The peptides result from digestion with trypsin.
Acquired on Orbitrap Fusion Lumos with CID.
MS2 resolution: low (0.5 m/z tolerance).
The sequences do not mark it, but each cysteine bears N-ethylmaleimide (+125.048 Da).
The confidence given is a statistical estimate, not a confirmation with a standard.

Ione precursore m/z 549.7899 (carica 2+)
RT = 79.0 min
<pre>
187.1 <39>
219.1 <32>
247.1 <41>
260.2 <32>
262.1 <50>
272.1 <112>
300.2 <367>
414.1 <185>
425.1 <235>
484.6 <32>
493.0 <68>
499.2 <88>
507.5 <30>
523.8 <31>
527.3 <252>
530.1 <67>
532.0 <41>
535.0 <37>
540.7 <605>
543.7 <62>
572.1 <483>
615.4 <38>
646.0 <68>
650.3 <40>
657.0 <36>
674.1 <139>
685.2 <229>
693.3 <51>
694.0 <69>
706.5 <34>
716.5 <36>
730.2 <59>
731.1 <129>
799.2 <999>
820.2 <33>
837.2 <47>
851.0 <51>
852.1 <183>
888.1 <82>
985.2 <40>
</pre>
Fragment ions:
ion	m/z
y2	262.1
a2	272.1
b2	300.2
b3	414.1
y3	425.1
a4	499.2
b4	527.3
p-H2O 2+	540.7
y4	572.1
b5	674.1
y5	685.2
y6	799.2
b6-NH3	820.2
b6	837.2
Peptide call: LWNLFYSR, 0.99
PTMs: none
Formula: C54H75N13O12
Theoretical neutral mass: 1097.5658 Da
Precursor error: -0.5 ppm
Intensity explained: 73%
Neutral mass: 1097.565 Da
Order taken from the database: L1-W2, S7-R8